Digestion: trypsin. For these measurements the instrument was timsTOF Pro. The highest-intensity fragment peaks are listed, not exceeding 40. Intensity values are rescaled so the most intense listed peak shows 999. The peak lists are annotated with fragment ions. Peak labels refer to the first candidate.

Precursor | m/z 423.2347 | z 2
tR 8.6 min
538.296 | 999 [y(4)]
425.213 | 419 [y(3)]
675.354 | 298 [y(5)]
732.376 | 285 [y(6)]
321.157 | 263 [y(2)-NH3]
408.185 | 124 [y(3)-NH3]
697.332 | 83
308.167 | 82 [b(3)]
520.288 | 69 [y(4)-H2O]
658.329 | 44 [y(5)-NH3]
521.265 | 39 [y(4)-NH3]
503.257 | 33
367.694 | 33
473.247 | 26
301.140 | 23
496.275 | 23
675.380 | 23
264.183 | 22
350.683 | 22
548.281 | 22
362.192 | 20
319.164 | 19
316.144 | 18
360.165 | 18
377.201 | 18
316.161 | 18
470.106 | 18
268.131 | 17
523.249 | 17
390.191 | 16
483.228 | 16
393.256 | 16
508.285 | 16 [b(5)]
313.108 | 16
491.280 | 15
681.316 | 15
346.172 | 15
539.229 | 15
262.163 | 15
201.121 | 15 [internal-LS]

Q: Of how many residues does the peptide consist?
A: Peptide length = 7 residues.

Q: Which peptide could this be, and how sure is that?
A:
#1 LGHLSYR (prob. 0.98)

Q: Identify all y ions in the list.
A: y3, y4, y5 and y6.

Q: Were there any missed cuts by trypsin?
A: No site was missed.